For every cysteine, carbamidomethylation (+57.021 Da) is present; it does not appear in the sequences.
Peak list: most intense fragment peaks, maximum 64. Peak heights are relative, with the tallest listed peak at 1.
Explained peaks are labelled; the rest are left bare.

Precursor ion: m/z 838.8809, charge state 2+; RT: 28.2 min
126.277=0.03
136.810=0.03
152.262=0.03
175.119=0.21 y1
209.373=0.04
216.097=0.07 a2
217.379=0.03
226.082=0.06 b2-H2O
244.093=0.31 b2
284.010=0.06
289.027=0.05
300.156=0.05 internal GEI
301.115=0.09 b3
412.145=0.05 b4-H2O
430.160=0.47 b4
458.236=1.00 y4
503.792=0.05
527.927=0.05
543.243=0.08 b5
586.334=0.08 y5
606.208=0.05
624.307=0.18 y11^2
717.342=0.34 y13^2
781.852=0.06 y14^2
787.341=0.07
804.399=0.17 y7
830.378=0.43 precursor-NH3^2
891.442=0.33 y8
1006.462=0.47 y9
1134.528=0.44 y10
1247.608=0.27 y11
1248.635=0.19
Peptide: NEGEIQDSSMKPADR [99%]
Modifications: none
Chemical formula: C66H109N21O28S
Theoretical neutral mass: 1675.7472 Da
Error: +0.1 ppm
Explained intensity: 88%
From protein: Holliday junction recognition protein (HJURP, Q8NCD3)
Residues: 75-89
Measured neutral mass: 1675.747 Da

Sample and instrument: The sample material stems from Homo sapiens. The proteins were cleaved with trypsin. Dissociation method: HCD.